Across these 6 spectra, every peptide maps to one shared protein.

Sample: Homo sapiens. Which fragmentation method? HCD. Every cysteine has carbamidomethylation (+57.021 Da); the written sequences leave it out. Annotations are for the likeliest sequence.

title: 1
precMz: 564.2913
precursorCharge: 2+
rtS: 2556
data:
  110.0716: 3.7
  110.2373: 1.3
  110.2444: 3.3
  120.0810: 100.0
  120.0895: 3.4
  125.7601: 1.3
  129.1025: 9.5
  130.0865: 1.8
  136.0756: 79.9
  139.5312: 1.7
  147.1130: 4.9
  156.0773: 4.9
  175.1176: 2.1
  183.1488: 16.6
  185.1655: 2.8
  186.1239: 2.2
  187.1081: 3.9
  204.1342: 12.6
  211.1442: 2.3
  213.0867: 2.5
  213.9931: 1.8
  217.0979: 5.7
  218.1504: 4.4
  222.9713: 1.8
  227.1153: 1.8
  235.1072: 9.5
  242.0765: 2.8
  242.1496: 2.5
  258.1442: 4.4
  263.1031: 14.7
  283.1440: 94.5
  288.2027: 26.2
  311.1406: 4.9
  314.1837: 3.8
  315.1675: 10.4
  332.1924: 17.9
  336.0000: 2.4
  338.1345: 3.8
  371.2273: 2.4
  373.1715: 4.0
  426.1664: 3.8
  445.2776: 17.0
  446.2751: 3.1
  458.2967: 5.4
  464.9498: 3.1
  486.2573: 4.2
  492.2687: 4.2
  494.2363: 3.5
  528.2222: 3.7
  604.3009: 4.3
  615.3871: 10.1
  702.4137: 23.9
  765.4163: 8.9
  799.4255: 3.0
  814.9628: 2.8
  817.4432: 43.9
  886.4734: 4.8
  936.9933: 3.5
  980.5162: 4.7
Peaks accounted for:
ion	m/z
immonium F	120.08
y1-H2O	129.10
y1-NH3	130.09
immonium Y	136.08
y1	147.11
y2-H2O	186.12
y2-NH3	187.11
y2	204.13
internal LQ	242.15
internal SGL	258.14
a2	283.14
b2	311.14
y3-H2O	314.18
y3-NH3	315.17
y3	332.19
internal SGLL	371.23
internal DSGL	373.17
b3	426.17
y4	445.28
y6	615.39
y7	702.41
y8-H2O	799.43
y8	817.44
y9	980.52
Rank 1: FYDSGLLQGK
P(correct): 99%

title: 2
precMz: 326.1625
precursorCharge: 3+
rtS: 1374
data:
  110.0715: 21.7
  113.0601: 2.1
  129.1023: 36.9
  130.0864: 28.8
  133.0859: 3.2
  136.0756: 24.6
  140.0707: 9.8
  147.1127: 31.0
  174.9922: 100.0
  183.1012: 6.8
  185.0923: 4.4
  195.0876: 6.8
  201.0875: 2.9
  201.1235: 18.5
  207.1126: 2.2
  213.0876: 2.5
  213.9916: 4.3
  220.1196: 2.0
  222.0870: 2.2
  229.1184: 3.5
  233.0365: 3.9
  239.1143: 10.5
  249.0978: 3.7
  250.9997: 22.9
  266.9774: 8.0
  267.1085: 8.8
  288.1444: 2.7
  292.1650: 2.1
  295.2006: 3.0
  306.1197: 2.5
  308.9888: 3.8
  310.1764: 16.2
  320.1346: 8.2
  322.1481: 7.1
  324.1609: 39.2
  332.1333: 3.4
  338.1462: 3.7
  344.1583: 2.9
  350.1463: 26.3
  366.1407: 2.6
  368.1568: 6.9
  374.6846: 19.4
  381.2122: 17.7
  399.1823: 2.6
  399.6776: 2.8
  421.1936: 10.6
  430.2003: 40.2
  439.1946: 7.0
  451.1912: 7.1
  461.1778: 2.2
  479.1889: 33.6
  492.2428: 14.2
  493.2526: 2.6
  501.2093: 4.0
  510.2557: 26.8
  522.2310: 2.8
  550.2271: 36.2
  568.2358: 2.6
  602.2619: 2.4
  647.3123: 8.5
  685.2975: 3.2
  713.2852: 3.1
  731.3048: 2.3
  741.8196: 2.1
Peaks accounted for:
ion	m/z
immonium H	110.07
y1-H2O	129.10
y1-NH3	130.09
immonium Y	136.08
y1	147.11
internal EA	201.09
a2	201.12
b2	229.12
internal TH	239.11
internal HE-H2O	249.10
internal HE	267.11
y2-H2O	292.17
y2	310.18
internal HEA-H2O	320.13
y5++	324.16
internal HEA	338.15
internal ETH-H2O	350.15
internal ETH	368.16
y6++	374.68
y3	381.21
y7-H2O++	430.20
internal THEA	439.19
y4-H2O	492.24
internal HEAY	501.21
y4	510.26
y5	647.31
Rank 1: VETHEAYK
P(correct): 99%

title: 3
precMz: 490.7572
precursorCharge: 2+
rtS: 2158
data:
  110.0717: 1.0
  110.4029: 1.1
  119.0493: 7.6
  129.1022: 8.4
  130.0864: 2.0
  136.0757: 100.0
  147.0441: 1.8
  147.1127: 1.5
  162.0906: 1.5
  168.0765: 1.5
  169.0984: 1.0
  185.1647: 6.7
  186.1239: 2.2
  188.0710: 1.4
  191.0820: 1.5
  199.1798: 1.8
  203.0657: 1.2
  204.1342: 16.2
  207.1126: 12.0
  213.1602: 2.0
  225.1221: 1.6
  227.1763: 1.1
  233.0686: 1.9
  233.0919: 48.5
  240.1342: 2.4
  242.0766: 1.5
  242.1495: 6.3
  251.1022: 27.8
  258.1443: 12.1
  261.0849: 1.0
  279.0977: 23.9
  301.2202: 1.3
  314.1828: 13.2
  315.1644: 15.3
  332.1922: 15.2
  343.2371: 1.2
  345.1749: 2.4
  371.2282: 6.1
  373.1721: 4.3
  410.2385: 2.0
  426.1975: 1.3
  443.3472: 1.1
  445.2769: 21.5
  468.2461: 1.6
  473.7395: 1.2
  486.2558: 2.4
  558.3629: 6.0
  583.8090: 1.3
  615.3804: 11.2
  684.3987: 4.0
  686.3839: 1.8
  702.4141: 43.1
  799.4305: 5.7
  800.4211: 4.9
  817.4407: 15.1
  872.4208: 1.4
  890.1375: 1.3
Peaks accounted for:
ion	m/z
y1-H2O	129.10
y1-NH3	130.09
immonium Y	136.08
y1	147.11
y2-H2O	186.12
internal LL-CO	199.18
internal DS	203.07
y2	204.13
internal LL	227.18
internal SGL-H2O	240.13
internal LQ	242.15
a2	251.10
internal SGL	258.14
b2-H2O	261.08
b2	279.10
y3-H2O	314.18
y3-NH3	315.16
y3	332.19
internal SGLL	371.23
internal DSGL	373.17
y4	445.28
y5	558.36
y6	615.38
y7-H2O	684.40
y7	702.41
y8-H2O	799.43
y8-NH3	800.42
y8	817.44
Rank 1: YDSGLLQGK
P(correct): 99%

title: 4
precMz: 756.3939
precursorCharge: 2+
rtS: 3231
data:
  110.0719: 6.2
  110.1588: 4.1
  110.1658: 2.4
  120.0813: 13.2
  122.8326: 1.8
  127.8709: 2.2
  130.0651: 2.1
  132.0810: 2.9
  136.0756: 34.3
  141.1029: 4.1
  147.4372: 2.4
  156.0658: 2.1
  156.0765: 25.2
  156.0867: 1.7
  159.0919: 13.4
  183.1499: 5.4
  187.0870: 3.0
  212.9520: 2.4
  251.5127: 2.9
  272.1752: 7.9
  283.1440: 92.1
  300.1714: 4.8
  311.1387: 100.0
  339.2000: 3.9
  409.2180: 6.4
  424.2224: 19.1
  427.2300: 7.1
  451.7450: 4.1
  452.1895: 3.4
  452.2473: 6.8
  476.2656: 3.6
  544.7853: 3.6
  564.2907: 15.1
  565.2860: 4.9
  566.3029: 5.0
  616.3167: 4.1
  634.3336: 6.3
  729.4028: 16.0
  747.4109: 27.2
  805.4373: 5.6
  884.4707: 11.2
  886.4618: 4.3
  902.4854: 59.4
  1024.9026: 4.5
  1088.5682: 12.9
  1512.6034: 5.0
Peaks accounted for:
ion	m/z
immonium H	110.07
immonium F	120.08
immonium Y	136.08
y1	156.08
immonium W	159.09
internal LW-CO	272.18
a2	283.14
internal LW	300.17
b2	311.14
internal PLQ	339.20
y4-H2O	409.22
b3	424.22
y4	427.23
y8++	451.75
y9++	544.79
y5	564.29
internal PLQHGT	634.33
y7	805.44
y8-H2O	884.47
y8	902.49
y9	1088.57
Rank 1: YFLWPLQHGTLH
P(correct): 99%

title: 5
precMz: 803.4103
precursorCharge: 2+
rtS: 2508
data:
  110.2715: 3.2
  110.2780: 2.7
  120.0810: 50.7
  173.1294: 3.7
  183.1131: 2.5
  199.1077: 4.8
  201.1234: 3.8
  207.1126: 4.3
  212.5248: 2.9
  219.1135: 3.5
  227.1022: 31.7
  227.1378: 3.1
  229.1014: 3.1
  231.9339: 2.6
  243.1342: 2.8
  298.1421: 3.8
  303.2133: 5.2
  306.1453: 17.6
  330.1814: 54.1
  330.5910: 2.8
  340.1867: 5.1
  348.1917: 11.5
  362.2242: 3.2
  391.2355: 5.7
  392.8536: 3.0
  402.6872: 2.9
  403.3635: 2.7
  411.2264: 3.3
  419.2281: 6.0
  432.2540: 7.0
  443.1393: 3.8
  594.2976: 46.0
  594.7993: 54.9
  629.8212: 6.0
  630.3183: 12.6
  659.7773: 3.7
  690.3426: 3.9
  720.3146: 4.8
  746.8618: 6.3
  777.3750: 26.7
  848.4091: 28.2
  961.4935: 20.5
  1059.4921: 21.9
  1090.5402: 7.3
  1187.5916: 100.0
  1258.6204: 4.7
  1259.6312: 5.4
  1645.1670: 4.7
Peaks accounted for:
ion	m/z
immonium F	120.08
a2	173.13
b2-H2O	183.11
internal PE-CO	199.11
b2	201.12
internal FA	219.11
internal PE	227.10
internal EI	243.13
internal APE	298.14
y2	303.21
internal SFA	306.15
b3-H2O	330.18
internal PEI	340.19
b3	348.19
a4	391.24
internal APEI	411.23
b4	419.23
y3	432.25
y10++	594.30
y10++ M+1	594.80
y11++	629.82
y5	690.34
y13++	746.86
y6	777.38
y7	848.41
y8	961.49
y9	1090.54
y10	1187.59
y11	1258.62
y11 M+1	1259.63
Rank 1: ISFAPEIASEEERK
P(correct): 99%

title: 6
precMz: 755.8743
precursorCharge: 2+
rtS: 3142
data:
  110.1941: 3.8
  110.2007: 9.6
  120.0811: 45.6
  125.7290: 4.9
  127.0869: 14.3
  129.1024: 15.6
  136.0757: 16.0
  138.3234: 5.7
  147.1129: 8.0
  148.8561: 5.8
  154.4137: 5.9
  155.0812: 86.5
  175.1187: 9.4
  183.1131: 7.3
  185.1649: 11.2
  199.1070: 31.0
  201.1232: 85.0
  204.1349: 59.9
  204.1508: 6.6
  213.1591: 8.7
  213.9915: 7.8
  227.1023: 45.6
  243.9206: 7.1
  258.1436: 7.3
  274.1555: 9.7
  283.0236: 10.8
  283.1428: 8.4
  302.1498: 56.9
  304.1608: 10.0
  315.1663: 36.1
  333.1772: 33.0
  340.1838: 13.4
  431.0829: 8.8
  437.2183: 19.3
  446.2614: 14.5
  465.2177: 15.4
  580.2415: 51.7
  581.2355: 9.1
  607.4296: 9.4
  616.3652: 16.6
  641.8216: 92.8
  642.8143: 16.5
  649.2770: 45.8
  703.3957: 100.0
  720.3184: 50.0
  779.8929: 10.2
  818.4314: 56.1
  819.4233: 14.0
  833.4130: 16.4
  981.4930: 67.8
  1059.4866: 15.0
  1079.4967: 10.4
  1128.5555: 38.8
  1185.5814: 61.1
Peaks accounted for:
ion	m/z
immonium F	120.08
internal PG-CO	127.09
y1-H2O	129.10
immonium Y	136.08
y1	147.11
internal PG	155.08
a2	201.12
y2	204.13
internal SGL	258.14
internal PGF	302.15
y3-H2O	315.17
y3	333.18
y4	446.26
internal PGFYD	580.24
y6	616.37
y12++	641.82
y7	703.40
y8	818.43
y9	981.49
y10	1128.56
y11	1185.58
Rank 1: DIPGFYDSGLLQ(deam)GK
P(correct): 99%

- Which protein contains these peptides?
  Ribosyldihydronicotinamide dehydrogenase [quinone] (NQO2, P16083).

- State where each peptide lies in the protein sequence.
  VETHEAYK (70-77), DIPGFYDSGLLQGK (128-141), FYDSGLLQGK (132-141), YDSGLLQGK (133-141), YFLWPLQHGTLH (167-178), ISFAPEIASEEERK (189-202).

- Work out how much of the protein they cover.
  Covered: 48 of 231 residues = 21%.